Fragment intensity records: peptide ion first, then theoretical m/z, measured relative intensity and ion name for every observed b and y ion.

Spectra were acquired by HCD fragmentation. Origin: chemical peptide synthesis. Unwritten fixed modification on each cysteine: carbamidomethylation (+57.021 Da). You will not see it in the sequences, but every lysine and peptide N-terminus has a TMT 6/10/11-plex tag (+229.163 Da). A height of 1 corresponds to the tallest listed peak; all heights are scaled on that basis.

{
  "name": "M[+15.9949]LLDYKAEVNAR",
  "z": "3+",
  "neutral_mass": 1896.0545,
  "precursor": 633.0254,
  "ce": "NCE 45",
  "ions": {"175.119": [1.000, "y1"], "246.156": [0.190, "y2"], "360.199": [0.180, "y3"], "377.206": [0.140, "b1"], "459.267": [0.590, "y4"], "490.290": [0.090, "b2"], "508.806": [0.080, "y7 2+"], "588.310": [0.240, "y5"], "590.338": [0.820, "y8 2+"], "619.865": [0.060, "b6 2+"], "647.851": [0.120, "y9 2+"], "659.347": [0.360, "y6"], "704.393": [0.140, "y10 2+"], "718.401": [0.060, "b4"], "760.935": [0.090, "y11 2+"], "1016.605": [0.100, "y7"], "1179.668": [0.080, "y8"], "1294.695": [0.080, "y9"], "1407.779": [0.030, "y10"]}
}

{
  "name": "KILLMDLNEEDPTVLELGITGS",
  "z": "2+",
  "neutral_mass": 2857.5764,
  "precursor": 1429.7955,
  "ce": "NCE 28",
  "ions": {"264.119": [0.050, "y3"], "377.203": [0.020, "y4"], "434.225": [0.040, "y5"], "547.309": [0.140, "y6"], "587.428": [0.040, "b1"], "676.351": [0.110, "y7"], "700.512": [0.050, "b2"], "789.435": [0.140, "y8"], "813.596": [0.060, "b3"], "886.997": [0.600, "b11 2+"], "888.504": [0.030, "y9"], "926.680": [0.060, "b4"], "935.523": [0.030, "b12 2+"], "986.047": [0.270, "b13 2+"], "1035.582": [0.560, "b14 2+"], "1057.721": [0.060, "b5"], "1086.604": [0.210, "y11"], "1092.124": [0.490, "b15 2+"], "1156.645": [1.000, "b16 2+"], "1172.748": [0.170, "b6"], "1201.631": [0.010, "y12"], "1213.187": [0.630, "b17 2+"], "1241.698": [0.880, "b18 2+"], "1285.832": [0.070, "b7"], "1298.240": [0.490, "b19 2+"], "1348.763": [0.260, "b20 2+"], "1377.274": [0.040, "b21 2+"], "1399.875": [0.040, "b8"], "1528.917": [0.040, "b9"], "1657.960": [0.040, "b10"], "1772.987": [0.130, "b11"]}
}

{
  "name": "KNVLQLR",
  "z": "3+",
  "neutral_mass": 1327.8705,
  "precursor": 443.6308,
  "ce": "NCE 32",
  "ions": {"175.119": [0.574, "y1"], "288.203": [0.029, "y2"], "294.218": [0.147, "b1 2+"], "351.239": [0.191, "b2 2+"], "400.773": [0.515, "b3 2+"], "416.262": [0.074, "y3"], "457.315": [0.647, "b4 2+"], "521.345": [1.000, "b5 2+"], "529.346": [0.132, "y4"], "577.887": [0.265, "b6 2+"], "628.414": [0.044, "y5"], "742.457": [0.103, "y6"], "913.624": [0.015, "b4"]}
}

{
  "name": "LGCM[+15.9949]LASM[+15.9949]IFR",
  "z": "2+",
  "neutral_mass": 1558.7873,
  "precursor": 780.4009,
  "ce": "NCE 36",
  "ions": {"175.119": [1.000, "y1"], "322.187": [0.194, "y2"], "343.254": [0.985, "b1"], "400.276": [0.388, "b2"], "435.271": [0.164, "y3"], "560.306": [0.418, "b3"], "582.307": [0.090, "y4"], "669.339": [0.104, "y5"], "707.342": [0.343, "b4"], "740.376": [0.179, "y6"], "820.426": [0.254, "b5"], "853.460": [0.075, "y7"], "891.463": [0.239, "b6"], "978.495": [0.239, "b7"], "1125.530": [0.134, "b8"]}
}

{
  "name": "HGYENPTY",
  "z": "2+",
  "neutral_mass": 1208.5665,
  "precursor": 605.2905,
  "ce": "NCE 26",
  "ions": {"182.081": [0.050, "y1"], "283.129": [0.070, "y2"], "358.682": [0.040, "b4 2+"], "367.229": [0.070, "b1"], "380.182": [0.480, "y3"], "415.703": [0.350, "b5 2+"], "424.251": [0.030, "b2"], "464.230": [0.110, "b6 2+"], "494.225": [0.040, "y4"], "514.754": [0.090, "b7 2+"], "587.314": [0.100, "b3"], "716.357": [0.210, "b4"], "830.399": [1.000, "b5"], "1028.500": [0.010, "b7"]}
}

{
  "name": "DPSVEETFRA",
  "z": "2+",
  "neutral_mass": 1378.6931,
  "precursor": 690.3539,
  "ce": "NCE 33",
  "ions": {"246.156": [0.030, "y2"], "345.197": [1.000, "b1"], "393.224": [0.030, "y3"], "442.250": [0.020, "b2"], "494.272": [0.120, "y4"], "518.259": [0.020, "y9 2+"], "529.282": [0.050, "b3"], "623.315": [0.080, "y5"], "628.350": [0.100, "b4"], "645.830": [0.100, "b9 2+"], "752.357": [0.020, "y6"], "757.393": [0.120, "b5"], "851.426": [0.020, "y7"], "886.436": [0.090, "b6"], "938.458": [0.020, "y8"], "987.483": [0.050, "b7"], "1035.510": [0.470, "y9"], "1134.552": [0.010, "b8"]}
}

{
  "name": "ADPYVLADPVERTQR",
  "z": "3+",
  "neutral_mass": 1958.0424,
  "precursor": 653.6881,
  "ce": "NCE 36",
  "ions": {"175.119": [0.060, "y1"], "280.667": [0.050, "y4 2+"], "301.207": [0.030, "b1"], "404.225": [0.020, "y3"], "416.234": [0.280, "b2"], "443.249": [1.000, "y7 2+"], "513.287": [0.030, "b3"], "676.350": [0.090, "b4"], "772.415": [0.100, "y13 2+"], "775.419": [0.070, "b5"], "885.490": [0.030, "y7"], "888.503": [0.020, "b6"], "1074.567": [0.070, "b8"]}
}

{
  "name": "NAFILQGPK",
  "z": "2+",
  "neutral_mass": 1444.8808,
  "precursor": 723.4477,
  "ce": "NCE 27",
  "ions": {"344.213": [0.360, "b1"], "376.276": [0.150, "y1"], "415.250": [0.390, "b2"], "473.328": [0.480, "y2"], "530.350": [1.000, "y3"], "562.319": [0.640, "b3"], "658.409": [0.600, "y4"], "675.403": [0.810, "b4"], "771.493": [0.850, "y5"], "788.487": [0.610, "b5"], "884.577": [0.370, "y6"], "916.545": [0.700, "b6"], "973.567": [0.320, "b7"], "1031.645": [0.340, "y7"], "1102.682": [0.250, "y8"]}
}

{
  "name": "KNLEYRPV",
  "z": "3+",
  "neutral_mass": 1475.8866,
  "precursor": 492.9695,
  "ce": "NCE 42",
  "ions": {"215.139": [1.000, "y2"], "294.218": [0.150, "b1 2+"], "351.239": [0.400, "b2 2+"], "371.240": [0.060, "y3"], "407.781": [0.360, "b3 2+"], "472.302": [0.990, "b4 2+"], "534.303": [0.400, "y4"], "553.834": [0.230, "b5 2+"], "587.428": [0.020, "b1"], "631.885": [0.010, "b6 2+"], "663.346": [0.070, "y5"], "701.471": [0.020, "b2"], "776.430": [0.050, "y6"], "890.473": [0.080, "y7"], "943.598": [0.030, "b4"], "1106.661": [0.010, "b5"]}
}

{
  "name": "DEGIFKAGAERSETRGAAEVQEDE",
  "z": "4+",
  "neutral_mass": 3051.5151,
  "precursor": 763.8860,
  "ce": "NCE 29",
  "ions": {"148.060": [0.833, "y1"], "263.087": [0.833, "y2"], "345.197": [0.556, "b1"], "392.130": [0.093, "y3"], "474.240": [0.278, "b2"], "520.189": [0.056, "y4"], "531.261": [0.130, "b3"], "544.975": [0.259, "b11 3+"], "573.986": [0.093, "b12 3+"], "574.839": [0.259, "b6 2+"], "610.358": [0.111, "b7 2+"], "617.000": [0.889, "b13 3+"], "638.869": [0.167, "b8 2+"], "644.345": [0.130, "b4"], "674.387": [0.111, "b9 2+"], "702.716": [0.204, "b15 3+"], "721.723": [0.074, "b16 3+"], "738.909": [0.407, "b10 2+"], "745.403": [0.093, "b17 3+"], "754.710": [0.111, "y19 3+"], "769.082": [0.111, "b18 3+"], "788.864": [0.241, "y14 2+"], "791.414": [0.093, "b5"], "803.733": [0.148, "y20 3+"], "812.096": [1.000, "b19 3+"], "845.119": [0.481, "b20 3+"], "860.435": [0.278, "y22 3+"], "887.805": [0.722, "b21 3+"], "903.449": [0.352, "y23 3+"], "930.819": [0.407, "b22 3+"], "969.161": [0.333, "b23 3+"], "975.520": [0.093, "b14 2+"], "1204.544": [0.167, "y11"], "1420.619": [0.074, "y13"]}
}